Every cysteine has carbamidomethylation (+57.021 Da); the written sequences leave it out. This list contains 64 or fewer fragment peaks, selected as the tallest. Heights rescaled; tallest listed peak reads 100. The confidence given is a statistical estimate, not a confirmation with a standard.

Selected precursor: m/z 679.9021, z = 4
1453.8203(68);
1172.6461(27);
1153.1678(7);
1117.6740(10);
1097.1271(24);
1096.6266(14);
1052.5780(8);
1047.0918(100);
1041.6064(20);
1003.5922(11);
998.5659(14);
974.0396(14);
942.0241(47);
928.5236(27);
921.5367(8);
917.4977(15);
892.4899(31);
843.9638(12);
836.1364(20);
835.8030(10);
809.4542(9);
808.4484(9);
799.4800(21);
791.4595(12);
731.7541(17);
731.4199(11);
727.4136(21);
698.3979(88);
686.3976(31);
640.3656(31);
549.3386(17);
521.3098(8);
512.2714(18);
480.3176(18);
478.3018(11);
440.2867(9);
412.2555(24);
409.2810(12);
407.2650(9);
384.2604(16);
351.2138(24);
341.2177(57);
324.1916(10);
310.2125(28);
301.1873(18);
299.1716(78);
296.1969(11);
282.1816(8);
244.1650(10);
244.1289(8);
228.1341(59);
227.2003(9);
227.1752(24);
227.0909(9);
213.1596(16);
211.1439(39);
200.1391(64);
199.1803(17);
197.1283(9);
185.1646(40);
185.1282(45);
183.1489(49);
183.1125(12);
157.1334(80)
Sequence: ALNLIVPIVSDKPAIMLELHAAFLK
Chance of being right: 0.99
Mods: none
Monoisotopic mass: 2715.5761 Da
Precursor error: +1.2 ppm
Backbone bonds with an ion: 18 of 24
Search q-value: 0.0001
Protein match: Protein purity of essence (poe, Q9VLT5)
Precursor neutral mass: 2715.579 Da
Order not fixed by the main ion series: A1-L2, S10-D11, P13-I15, F23-K25
Peak identities:
1453.8203(68) [y13];
1172.6461(27) [y10];
1153.1678(7) [y21^2+];
1117.6740(10) [n/a];
1097.1271(24) [y20^2+ iso1];
1096.6266(14) [y20^2+];
1052.5780(8) [n/a];
1047.0918(100) [y19^2+];
1041.6064(20) [y9];
1003.5922(11) [n/a];
998.5659(14) [y18^2+];
974.0396(14) [n/a];
942.0241(47) [y17^2+];
928.5236(27) [y8];
921.5367(8) [n/a];
917.4977(15) [n/a];
892.4899(31) [y16^2+];
843.9638(12) [n/a];
836.1364(20) [n/a];
835.8030(10) [n/a];
809.4542(9) [n/a];
808.4484(9) [n/a];
799.4800(21) [y7];
791.4595(12) [y14^2+];
731.7541(17) [y20^3+ iso1];
731.4199(11) [y20^3+];
727.4136(21) [y13^2+];
698.3979(88) [y19^3+];
686.3976(31) [y6];
640.3656(31) [internal-PIVSDK];
549.3386(17) [y5];
521.3098(8) [y9^2+];
512.2714(18) [internal-PIVSD];
480.3176(18) [n/a];
478.3018(11) [y4];
440.2867(9) [internal-NLIV];
412.2555(24) [b4];
409.2810(12) [internal-VPIV];
407.2650(9) [y3];
384.2604(16) [a4];
351.2138(24) [n/a];
341.2177(57) [internal-LNL];
324.1916(10) [n/a];
310.2125(28) [internal-IVP];
301.1873(18) [n/a];
299.1716(78) [b3];
296.1969(11) [n/a];
282.1816(8) [internal-PAI];
244.1650(10) [n/a];
244.1289(8) [internal-DK];
228.1341(59) [internal-LN];
227.2003(9) [n/a];
227.1752(24) [internal-LI];
227.0909(9) [n/a];
213.1596(16) [internal-IV];
211.1439(39) [internal-PI];
200.1391(64) [internal-LN-CO];
199.1803(17) [internal-LI-CO];
197.1283(9) [internal-VP];
185.1646(40) [internal-IV-CO];
185.1282(45) [b2];
183.1489(49) [internal-PI-CO];
183.1125(12) [n/a];
157.1334(80) [a2]

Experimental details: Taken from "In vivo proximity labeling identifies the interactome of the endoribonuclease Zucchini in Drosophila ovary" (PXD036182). Species: Drosophila melanogaster. Sample conditions: material: ovary; genotype: transgenic Zucchini-TurboID; treatment: bait: Zucchini-TurboID; extract: streptavidin-enriched biotinylated peptides. Proteins were subjected to digestion with trypsin. Fragment spectra were generated by HCD and measured on Orbitrap Eclipse.